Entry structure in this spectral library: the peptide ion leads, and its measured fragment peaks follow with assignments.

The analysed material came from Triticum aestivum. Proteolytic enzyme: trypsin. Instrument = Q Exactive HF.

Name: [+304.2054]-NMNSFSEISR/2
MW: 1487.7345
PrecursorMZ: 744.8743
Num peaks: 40
110.071 107
112.087 135 imm(R-NH3)
141.093 106
141.101 127
145.100 204
145.109 201
147.109 144
158.092 141 y1-NH3+
161.110 105
175.118 600 y1+
201.184 502
203.183 166
208.733 581
219.193 387
245.124 150 y2-NH3+
293.554 110
375.235 210 y3+
404.278 115
418.204 189
419.252 481 b1+
550.292 114 b2+
606.900 120
645.627 121
664.333 128 b3+
685.639 107
736.358 375 prec-NH3++
738.374 167 y6+
751.366 128 b4+
826.410 125
854.983 109
898.439 163 b5+
923.432 104
939.451 297 y8+
1070.485 355 y9+
1114.511 165 b7+
1167.505 180
1184.531 999
1270.539 147
1346.639 173
1348.633 158
Certainty: very strong, 99%

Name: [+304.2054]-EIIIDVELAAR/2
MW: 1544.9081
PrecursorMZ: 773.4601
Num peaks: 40
112.087 113 imm(R-NH3)
136.075 178
141.093 117
141.101 121
145.100 114
145.108 112
147.108 114
158.092 127 y1-NH3+
161.110 107
175.118 634 y1+
201.184 439
203.183 242
209.673 117
209.686 107
209.715 106
219.193 210
221.193 159
229.129 137 y2-NH3+
305.211 120 tag ion
373.189 284
401.184 210
430.276 398 y4+
434.251 999 b1+
451.315 145
519.338 118 a2+
547.335 359 b2+
559.317 111 y5+
658.386 994 y6+
660.419 325 b3+
886.497 426 y8+
888.528 319 b5+
960.599 176
999.580 450 y9+
1112.665 658 y10+
1116.637 203 b7+
1144.546 114
1239.741 122
1241.708 978
1327.718 187
1403.793 156
Certainty: very strong, 99%